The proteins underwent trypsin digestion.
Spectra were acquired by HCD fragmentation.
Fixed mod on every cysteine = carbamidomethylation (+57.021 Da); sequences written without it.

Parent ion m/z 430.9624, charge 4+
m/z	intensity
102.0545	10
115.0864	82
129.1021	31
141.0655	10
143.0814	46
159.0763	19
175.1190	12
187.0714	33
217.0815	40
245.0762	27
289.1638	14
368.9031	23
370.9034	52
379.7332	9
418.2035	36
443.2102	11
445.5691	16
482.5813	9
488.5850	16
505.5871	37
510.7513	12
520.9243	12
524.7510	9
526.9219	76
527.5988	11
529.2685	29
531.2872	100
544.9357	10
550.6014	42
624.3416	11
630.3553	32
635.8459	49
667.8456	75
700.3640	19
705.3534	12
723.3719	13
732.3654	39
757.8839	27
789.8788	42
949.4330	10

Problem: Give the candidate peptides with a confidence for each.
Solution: AADESERGM[+15.9949]KVIENR
Probability: 99%

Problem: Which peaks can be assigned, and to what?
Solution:
531.2872 y4
115.0864 a2
526.9219 y13³⁺
667.8456 y11²⁺
635.8459 y11-CH4SO²⁺
143.0814 b2
550.6014 y14³⁺
789.8788 y13²⁺
217.0815 internal ES
732.3654 y12²⁺
418.2035 y3
187.0714 internal AD
630.3553 y5
245.0762 internal DE
757.8839 y13-CH4SO²⁺
700.3640 y12-CH4SO²⁺
159.0763 internal AD-CO
445.5691 y11³⁺
488.5850 y12³⁺
289.1638 y2
175.1190 y1
102.0545 imm. E
379.7332 y6²⁺

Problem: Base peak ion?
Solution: The peak at m/z 531.2872 is the ion y4, which here means the last 4 residues (IENR), charge 1+.

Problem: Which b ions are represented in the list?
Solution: b2.

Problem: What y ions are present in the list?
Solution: y1, y2, y3, y4, y5, y6, y11, y12, y13 and y14.